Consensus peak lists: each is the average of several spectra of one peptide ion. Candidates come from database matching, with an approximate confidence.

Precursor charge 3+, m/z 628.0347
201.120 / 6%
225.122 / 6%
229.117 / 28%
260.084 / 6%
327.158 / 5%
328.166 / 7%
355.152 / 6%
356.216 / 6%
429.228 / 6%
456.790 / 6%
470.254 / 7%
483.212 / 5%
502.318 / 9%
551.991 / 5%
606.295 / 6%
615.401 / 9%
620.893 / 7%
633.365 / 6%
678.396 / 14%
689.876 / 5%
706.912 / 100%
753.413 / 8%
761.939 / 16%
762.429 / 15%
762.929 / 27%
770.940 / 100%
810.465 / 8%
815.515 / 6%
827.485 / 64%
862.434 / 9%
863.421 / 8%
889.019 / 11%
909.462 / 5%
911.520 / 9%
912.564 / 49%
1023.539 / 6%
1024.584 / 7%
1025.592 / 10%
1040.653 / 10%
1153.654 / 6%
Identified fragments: 502.318 is y4+; 615.401 is y5+; 815.515 is y7+; 912.564 is y8+; 456.790 is y8++; 1040.653 is y9+; 620.893 is y11++; 678.396 is y12++; 706.912 is y13++; 770.940 is y14++; 827.485 is y15++; 551.991 is y15+++; 229.117 is b2+; 470.254 is b4+; 761.939 is y14-H2O++; 762.429 is y14-NH3++; 201.120 is a2+; 260.084 is internal GDS; 356.216 is internal ILE; 762.929 is y14-NH3++ 13C
Top hit: DLLQGDSLKPSLIILEK
Assignment confidence: very high
Mods: none | Calculated monoisotopic mass: 1881.0823 Da | Protein: Retinoblastoma-related protein 3 (RBR3, Q3LXA7) | Taxon: Zea mays

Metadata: Sample: Zea mays. Fragmentation used: CID.